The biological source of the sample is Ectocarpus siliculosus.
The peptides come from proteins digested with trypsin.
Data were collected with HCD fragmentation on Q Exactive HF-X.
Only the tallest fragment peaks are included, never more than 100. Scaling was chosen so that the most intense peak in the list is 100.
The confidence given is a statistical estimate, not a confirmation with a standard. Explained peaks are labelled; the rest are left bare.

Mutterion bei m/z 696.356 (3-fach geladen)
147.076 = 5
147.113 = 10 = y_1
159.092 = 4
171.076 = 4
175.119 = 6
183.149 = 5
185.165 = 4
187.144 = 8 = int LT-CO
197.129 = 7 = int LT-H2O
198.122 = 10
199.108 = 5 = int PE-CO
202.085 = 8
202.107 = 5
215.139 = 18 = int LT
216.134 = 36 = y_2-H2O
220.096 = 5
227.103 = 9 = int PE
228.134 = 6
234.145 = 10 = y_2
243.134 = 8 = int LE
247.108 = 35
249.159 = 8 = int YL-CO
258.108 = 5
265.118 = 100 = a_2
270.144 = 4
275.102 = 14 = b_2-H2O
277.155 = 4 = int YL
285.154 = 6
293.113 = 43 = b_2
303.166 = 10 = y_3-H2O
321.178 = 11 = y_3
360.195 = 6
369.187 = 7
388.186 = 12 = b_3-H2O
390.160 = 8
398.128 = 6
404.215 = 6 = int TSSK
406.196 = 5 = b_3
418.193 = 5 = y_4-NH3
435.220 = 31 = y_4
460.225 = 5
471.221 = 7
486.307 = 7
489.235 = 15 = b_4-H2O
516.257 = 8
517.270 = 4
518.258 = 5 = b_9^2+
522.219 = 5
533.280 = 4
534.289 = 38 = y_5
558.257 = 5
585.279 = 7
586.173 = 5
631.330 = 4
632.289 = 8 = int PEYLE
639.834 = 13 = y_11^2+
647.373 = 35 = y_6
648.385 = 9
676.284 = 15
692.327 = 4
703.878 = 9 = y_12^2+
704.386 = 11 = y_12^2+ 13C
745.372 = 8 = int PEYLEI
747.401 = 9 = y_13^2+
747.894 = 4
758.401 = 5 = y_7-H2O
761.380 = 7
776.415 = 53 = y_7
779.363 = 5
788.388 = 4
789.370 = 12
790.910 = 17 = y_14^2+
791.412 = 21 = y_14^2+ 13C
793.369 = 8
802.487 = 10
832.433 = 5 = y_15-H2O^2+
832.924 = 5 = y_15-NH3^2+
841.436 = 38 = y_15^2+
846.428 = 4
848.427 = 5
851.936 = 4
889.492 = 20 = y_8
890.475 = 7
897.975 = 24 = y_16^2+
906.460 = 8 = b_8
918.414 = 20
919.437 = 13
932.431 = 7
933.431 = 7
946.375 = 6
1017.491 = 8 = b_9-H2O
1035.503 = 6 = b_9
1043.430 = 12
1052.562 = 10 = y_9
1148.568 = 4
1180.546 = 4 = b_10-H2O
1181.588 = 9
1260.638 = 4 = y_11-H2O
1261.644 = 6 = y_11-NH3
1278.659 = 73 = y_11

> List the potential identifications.
EYLTSSKPEYLEIVNSSK
Posterior probability: 99%
Also possible: none

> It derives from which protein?
ATP synthase subunit alpha, chloroplastic (atpA, D1J797), residues 461 to 478.

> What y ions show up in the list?
y1, y2, y3, y4, y5, y6, y7, y8, y9, y11, y12, y13, y14, y15 and y16.